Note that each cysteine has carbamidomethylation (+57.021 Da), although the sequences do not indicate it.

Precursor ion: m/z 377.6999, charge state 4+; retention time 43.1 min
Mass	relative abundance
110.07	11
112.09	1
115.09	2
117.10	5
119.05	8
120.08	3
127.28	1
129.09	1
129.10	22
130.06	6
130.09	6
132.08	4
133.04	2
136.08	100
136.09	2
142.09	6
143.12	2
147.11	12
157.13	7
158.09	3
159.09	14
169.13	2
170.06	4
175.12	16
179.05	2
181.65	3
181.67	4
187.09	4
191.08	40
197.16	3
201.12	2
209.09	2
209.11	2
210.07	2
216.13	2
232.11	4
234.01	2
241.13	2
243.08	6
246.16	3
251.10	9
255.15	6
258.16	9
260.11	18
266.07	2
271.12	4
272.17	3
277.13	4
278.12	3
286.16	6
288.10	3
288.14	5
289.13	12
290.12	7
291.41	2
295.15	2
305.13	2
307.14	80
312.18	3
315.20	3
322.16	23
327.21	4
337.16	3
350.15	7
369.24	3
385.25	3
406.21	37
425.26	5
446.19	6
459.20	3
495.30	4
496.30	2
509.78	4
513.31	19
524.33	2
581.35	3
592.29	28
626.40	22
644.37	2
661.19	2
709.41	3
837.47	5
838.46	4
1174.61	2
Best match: ALDYAHQQGVIHR (99%)
Modified residues: none; Formula: C66H102N22O19; Monoisotopic mass: 1506.7692 Da; Explained intensity: 23%; Protein: Serine/threonine-protein kinase PknJ (pknJ, P9WI67); Residues: 123-135
Explained peaks: H immonium (110.07), R-NH3 immonium (112.09), Y immonium (136.08), a2 (157.13), y1-NH3 (158.09), y1 (175.12), y2-NH3 (295.15), y2 (312.18), y3 (425.26), y4 (524.33), y5 (581.35), y6 (709.41), y7 (837.47)

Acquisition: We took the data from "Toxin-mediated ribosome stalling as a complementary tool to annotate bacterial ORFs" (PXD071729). Organism of origin: Mycobacterium tuberculosis H37Rv. enzyme=trypsin. Instrument of acquisition: Orbitrap Eclipse.